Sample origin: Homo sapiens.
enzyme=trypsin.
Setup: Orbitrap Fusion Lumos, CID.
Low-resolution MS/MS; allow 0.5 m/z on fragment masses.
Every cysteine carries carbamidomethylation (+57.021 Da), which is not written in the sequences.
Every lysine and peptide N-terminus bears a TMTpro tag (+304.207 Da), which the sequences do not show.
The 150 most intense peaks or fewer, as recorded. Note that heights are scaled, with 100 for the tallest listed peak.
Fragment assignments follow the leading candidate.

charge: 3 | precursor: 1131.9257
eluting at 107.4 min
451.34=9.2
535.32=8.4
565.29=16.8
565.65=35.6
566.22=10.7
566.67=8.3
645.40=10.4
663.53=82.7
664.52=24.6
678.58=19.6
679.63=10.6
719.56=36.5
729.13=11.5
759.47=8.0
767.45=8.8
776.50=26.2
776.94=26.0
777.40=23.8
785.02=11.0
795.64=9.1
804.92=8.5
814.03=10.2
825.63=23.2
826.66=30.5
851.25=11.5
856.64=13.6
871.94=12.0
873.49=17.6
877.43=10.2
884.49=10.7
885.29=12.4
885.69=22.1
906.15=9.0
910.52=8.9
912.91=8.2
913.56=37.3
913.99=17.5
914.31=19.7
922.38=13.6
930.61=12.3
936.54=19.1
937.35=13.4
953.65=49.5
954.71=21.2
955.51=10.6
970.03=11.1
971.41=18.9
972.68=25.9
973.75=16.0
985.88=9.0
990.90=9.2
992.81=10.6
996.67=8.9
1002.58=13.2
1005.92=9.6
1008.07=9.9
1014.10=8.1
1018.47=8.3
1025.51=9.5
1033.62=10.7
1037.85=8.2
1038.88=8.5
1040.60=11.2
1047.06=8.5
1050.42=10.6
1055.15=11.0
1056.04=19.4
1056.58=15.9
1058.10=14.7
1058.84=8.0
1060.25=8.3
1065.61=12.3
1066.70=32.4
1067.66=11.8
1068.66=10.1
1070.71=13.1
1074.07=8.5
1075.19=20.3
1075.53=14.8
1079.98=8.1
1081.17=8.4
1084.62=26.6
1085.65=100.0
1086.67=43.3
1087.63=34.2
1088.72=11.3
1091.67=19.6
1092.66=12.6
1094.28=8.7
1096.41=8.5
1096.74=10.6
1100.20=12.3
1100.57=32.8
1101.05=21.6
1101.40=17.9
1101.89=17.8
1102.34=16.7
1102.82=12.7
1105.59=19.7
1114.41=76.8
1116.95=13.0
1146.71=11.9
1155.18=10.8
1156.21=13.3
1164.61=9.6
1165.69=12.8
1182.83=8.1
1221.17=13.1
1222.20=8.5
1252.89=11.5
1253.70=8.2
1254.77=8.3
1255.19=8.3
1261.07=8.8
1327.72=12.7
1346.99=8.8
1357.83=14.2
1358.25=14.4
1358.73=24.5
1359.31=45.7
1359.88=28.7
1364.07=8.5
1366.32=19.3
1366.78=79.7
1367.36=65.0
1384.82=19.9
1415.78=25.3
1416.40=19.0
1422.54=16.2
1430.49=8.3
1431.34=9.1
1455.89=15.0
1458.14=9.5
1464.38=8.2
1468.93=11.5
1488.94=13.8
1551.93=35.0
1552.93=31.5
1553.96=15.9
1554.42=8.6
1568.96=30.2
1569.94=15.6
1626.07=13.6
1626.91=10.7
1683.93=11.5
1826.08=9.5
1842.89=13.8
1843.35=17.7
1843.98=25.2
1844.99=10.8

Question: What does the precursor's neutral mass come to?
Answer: M = (m/z − 1.00728) × 3 = 3392.755 Da.

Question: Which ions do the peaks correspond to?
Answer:
- 1085.65: b7
- 663.53: b3
- 953.65: y5
- 1086.67: b7 isotope
- 913.56: y13++
- 1551.93: y10
- 1066.70: y6
- 1552.93: y10 isotope
- 1568.96: b12
- 664.52: b3 isotope
- 1358.73: b22++
- 825.63: y4
- 954.71: y5 isotope
- 1384.82: b10
- 678.58: y3
- 1056.04: y16++
- 1366.32: y22++
- 1569.94: b12 isotope
- 1455.89: b11
- 1842.89: b15
- 1221.17: b20++
- 1165.69: b8-NH3
- 885.29: y12++
- 1252.89: y7
- 785.02: b12++
- 1155.18: y18++
- 679.63: y3 isotope
- 645.40: b3-H2O
- 1164.61: b19++ or b8-H2O
- 1826.08: y13
- 451.34: y1
- 535.32: b2
- 1430.49: y23++
- 1253.70: y7 isotope
- 1014.10: b17++

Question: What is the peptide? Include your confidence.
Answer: ETQPPDLPTTALGGCPSDWIQFLNK
Probability: 99%

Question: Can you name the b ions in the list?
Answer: b2, b3, b7, b10, b11, b12, b15, b17, b20 and b22.

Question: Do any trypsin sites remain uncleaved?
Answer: Missed sites: 0.

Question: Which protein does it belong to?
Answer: C-type mannose receptor 2 (MRC2, Q9UBG0), residues 958 to 982.

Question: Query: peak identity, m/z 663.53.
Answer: Ion: b3. m/z: 663.53. Corresponds to the first 3 residues (ETQ), charge 1+.